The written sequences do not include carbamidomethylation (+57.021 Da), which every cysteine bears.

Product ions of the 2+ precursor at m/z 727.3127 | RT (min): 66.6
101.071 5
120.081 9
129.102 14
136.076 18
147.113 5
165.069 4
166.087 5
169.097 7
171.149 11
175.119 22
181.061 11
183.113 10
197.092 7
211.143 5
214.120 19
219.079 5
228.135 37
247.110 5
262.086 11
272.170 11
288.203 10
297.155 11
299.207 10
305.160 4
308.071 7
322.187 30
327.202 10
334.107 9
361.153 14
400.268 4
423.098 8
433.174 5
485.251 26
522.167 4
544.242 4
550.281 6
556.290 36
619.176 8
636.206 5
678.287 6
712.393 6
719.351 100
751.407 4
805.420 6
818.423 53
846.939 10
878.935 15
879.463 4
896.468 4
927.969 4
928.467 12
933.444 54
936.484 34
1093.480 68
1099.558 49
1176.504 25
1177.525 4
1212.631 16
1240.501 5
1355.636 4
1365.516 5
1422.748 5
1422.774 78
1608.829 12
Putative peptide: VNM[+15.9949]CDVYAYFR - almost certain, 99%
Formula: C64H92N16O19S2
Error: -4.0 ppm
Explained intensity: 51%
Precursor neutral mass: 1452.611 Da
Annotated peaks: {"120.081": "F immonium", "136.076": "Y immonium", "175.119": "y1", "197.092": "b2-NH3", "214.120": "b2", "262.086": "int. NM[+15.9949]", "297.155": "b3-CH4SO", "305.160": "y2-NH3", "308.071": "int. M[+15.9949]C", "322.187": "y2", "361.153": "b3", "423.098": "int. M[+15.9949]CD", "485.251": "y3", "522.167": "int. M[+15.9949]CDV", "556.290": "y4", "619.176": "b5-NH3", "636.206": "b5", "719.351": "y5", "818.423": "y6", "933.444": "y7", "1093.480": "y8", "1240.501": "y9"}
Probable second peptide in the scan: AGVVVM[+15.9949]ADPLLYGQSTYKPR (3+), giving b3 228.135, y2 272.170, b4 327.202, y3 400.268, y6 751.407, y7 879.463, y8 936.484, y9 1099.558, y10 1212.631, y12 1422.774, y14 1608.829

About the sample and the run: This one is from Drosophila melanogaster. Conditions of this sample: strain: w1118; material: sperm from seminal vesicles; time: 7 days old; medium: cornmeal medium. The digestion used trypsin. Measured on Q Exactive.